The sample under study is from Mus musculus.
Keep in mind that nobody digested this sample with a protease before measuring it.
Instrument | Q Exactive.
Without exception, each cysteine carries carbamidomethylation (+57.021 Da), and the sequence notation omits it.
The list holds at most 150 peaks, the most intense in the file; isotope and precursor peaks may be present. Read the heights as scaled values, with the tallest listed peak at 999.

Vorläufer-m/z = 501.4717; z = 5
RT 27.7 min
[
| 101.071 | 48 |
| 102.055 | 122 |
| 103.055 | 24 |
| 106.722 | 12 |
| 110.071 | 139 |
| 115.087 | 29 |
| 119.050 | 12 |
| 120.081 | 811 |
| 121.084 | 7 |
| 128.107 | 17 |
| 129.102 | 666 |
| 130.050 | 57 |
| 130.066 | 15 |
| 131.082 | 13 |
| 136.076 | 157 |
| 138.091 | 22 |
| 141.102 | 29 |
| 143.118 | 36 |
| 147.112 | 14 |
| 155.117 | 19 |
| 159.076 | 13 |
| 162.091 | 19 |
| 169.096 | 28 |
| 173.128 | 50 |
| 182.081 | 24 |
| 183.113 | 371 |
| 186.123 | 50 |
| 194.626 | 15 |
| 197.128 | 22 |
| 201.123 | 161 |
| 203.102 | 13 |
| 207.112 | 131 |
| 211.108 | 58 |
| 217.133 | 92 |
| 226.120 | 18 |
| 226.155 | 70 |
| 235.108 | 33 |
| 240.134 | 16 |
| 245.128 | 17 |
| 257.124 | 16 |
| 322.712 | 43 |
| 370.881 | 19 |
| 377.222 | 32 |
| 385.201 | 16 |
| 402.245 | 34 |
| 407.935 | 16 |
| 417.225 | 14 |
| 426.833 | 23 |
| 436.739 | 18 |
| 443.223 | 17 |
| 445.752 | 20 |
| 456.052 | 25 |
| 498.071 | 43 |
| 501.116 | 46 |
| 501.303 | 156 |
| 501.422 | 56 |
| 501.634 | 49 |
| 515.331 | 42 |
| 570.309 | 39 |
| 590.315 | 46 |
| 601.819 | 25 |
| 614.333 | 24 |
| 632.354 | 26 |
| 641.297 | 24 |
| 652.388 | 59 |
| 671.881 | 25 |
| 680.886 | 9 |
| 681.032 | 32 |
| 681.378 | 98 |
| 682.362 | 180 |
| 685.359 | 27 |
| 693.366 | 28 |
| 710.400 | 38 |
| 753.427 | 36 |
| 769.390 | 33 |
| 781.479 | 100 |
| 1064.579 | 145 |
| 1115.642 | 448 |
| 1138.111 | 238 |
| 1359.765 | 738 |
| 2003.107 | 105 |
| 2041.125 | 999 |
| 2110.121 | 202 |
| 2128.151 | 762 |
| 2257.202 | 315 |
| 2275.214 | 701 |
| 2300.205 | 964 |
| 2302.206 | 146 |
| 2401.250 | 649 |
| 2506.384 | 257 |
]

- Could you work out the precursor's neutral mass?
  2502.322 Da [(m/z − 1.00728) × 5].

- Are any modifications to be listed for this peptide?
  Nope.

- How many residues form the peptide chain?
  The peptide has 21 residues.

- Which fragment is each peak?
  402.245 (y3), 515.331 (y4), 652.388 (y5), 753.427 (y6), 377.222 (y6²⁺), 445.752 (y7²⁺), 1115.642 (y9), 1359.765 (y11), 2041.125 (y17), 2128.151 (y18), 1064.579 (y18²⁺), 2275.214 (y19), 1138.111 (y19²⁺), 130.050 (y1-NH3), 2110.121 (y18-H2O), 2257.202 (y19-H2O), 211.108 (b2-H2O), 102.055 (a1), 201.123 (a2), 498.071 (precursor-NH3⁵⁺), 186.123 (int GK), 207.112 (int FS-CO), 217.133 (int PF-CO), 226.155 (int KP), 235.108 (int FS), 245.128 (int PF), 682.362 (int PRNEGK), 101.071 (immonium Q), 110.071 (immonium H), 120.081 (immonium F), 121.084 (immonium F iso1)

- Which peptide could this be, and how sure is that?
  1. EVFSPRNEGKPFPKHTHLVRQ, probability 99%